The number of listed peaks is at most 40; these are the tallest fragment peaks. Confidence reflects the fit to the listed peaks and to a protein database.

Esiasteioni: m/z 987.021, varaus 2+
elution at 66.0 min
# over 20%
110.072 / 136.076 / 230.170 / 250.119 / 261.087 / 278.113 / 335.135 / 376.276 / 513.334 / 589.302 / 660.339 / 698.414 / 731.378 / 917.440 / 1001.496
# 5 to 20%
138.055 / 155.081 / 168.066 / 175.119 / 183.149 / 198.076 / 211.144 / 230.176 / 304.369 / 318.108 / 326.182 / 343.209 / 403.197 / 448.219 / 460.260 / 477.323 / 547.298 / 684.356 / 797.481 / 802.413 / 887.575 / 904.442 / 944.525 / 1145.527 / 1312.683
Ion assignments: y_1 +K[TMT6plex] at 376.276 | y_2 +H at 513.334 | y_4 +GQ at 698.414 | y_5 +V at 797.481 | b_2 +NY at 278.113 | b_3 +G at 335.135 | b_4 +I at 448.219 | b_2-NH3 at 261.087 | b_3-NH3 at 318.108 | a_2 at 250.119 | immonium H at 110.072 | immonium Y at 136.076 | whole tag at 230.170
Putative peptide: NYGILADATEQVGQHK[TMT6plex]
Estimated confidence: 90%
Formula: C83[13C]4H138N23[15N]O28; Theoretical neutral mass: 1972.0217 Da; Explained intensity: 60%; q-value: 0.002; Protein match: Apoptosis inhibitor 5 (API5, Q9BZZ5); Precursor neutral mass: 1972.027 Da; Order taken from the database: N1-Y2, L5-Q11, G13-Q14

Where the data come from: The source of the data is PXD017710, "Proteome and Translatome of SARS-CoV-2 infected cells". Sample source (organism): Homo sapiens. Sample details: run type: fraction series; material: cells; fraction: 2. Cleaved with trypsin. Note that the data were acquired on Q Exactive HF with HCD fragmentation.